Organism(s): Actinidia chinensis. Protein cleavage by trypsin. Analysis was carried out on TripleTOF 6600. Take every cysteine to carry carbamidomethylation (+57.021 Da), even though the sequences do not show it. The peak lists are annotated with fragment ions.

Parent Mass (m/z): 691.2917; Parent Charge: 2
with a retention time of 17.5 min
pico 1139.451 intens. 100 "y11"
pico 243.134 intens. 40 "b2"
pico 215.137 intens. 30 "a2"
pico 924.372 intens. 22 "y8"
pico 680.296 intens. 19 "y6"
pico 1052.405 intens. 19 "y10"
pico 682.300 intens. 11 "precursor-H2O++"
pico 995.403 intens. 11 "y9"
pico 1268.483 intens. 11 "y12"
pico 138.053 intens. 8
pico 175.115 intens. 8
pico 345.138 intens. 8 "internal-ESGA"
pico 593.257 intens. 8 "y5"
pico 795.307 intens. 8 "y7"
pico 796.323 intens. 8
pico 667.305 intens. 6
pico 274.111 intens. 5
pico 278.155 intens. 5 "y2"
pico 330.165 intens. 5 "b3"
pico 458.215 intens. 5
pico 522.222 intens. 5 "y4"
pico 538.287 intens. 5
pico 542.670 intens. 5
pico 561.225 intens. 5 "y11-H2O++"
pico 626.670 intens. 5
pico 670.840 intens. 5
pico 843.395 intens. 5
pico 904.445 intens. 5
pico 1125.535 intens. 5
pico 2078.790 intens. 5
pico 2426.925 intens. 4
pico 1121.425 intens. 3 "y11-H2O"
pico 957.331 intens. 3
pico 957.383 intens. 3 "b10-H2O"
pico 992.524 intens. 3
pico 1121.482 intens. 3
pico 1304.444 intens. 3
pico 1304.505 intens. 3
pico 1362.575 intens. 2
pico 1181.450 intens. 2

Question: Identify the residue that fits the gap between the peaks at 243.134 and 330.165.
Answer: A gap of 87.031 fits serine (S), residue mass 87.032.

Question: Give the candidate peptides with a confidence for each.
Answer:
* IESGAEDSADEMK - 99%